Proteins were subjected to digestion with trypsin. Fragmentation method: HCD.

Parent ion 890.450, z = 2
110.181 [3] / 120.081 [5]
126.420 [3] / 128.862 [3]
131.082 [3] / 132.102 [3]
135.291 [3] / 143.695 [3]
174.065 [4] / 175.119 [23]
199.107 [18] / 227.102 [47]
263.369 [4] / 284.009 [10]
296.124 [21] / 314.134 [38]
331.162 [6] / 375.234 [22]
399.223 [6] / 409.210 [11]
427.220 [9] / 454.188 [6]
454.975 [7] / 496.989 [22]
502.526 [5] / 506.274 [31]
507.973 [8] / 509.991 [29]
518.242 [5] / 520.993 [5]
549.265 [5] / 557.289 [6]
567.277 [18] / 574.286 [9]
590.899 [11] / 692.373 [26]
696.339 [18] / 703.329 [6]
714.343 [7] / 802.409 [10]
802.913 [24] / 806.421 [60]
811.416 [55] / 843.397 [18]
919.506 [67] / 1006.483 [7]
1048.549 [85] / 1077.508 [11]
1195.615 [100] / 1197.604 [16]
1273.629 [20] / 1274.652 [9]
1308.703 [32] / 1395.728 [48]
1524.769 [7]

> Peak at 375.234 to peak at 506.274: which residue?
gap=131.040; residue=methionine (M); residue mass=131.040

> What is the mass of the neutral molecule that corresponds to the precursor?
In daltons, 1778.885, from (m/z − 1.00728) × 2.

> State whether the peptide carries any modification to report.
Modifications to report: none.

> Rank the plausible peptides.
- GTPESLFELNSVMTVR (99%)

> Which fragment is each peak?
175.119 (y1); 375.234 (y3); 506.274 (y4); 692.373 (y6); 806.421 (y7); 919.506 (y8); 1048.549 (y9); 1195.615 (y10); 1308.703 (y11); 1395.728 (y12); 1524.769 (y13); 811.416 (y14(2+)); 802.409 (y14-18(2+)); 454.188 (b5-18); 567.277 (b6-18); 714.343 (b7-18); 843.397 (b8-18); 131.082 (a2); 199.107 (internal-TP); 227.102 (internal-PE); 296.124 (internal-PES-18); 314.134 (internal-PES); 427.220 (internal-PESL); 574.286 (internal-PESLF); 703.329 (internal-PESLFE); 120.081 (immonium F)

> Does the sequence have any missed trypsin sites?
No missed sites.

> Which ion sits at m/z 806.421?
At m/z 806.421: y7, corresponding to the last 7 residues (NSVMTVR), charge 1+.

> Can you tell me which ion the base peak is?
m/z 1195.615, ion y10, the last 10 residues (FELNSVMTVR), charge 1+.

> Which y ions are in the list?
y1, y3, y4, y6, y7, y8, y9, y10, y11, y12, y13 and y14.